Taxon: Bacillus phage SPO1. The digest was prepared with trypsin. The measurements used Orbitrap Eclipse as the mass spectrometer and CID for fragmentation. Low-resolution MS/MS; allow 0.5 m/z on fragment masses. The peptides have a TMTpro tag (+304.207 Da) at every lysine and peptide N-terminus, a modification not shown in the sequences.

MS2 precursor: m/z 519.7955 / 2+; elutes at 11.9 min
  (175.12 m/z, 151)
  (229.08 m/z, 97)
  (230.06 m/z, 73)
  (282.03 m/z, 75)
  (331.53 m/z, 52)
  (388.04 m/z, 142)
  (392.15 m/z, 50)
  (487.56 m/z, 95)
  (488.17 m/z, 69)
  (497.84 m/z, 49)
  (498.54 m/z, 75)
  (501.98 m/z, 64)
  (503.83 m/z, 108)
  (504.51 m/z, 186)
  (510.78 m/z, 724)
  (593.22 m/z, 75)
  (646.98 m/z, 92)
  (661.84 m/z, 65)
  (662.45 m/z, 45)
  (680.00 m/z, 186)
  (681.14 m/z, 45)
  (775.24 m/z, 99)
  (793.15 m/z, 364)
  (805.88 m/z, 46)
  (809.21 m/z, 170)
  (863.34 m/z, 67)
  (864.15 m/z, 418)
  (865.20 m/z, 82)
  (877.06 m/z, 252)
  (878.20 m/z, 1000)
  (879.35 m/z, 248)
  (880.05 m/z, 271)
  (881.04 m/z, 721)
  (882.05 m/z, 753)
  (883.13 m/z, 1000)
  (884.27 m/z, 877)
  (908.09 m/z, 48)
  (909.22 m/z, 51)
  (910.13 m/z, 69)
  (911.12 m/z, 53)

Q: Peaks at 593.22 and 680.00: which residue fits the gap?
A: Observed 86.78, residue mass 87.03, matched to serine (S).

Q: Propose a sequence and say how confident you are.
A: SNSSIAR (confident, 98%)

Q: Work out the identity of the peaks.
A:
y1: 175.12
b1: 392.15
b2-18: 488.17
precursor-18^2: 510.78
b3: 593.22
y6: 646.98
b4: 680.00
b4+i: 681.14
b5-18: 775.24
b5: 793.15
b6: 864.15
b6+i: 865.20

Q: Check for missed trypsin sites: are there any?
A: Missed cleavages: none.

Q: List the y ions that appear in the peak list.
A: y1 and y6.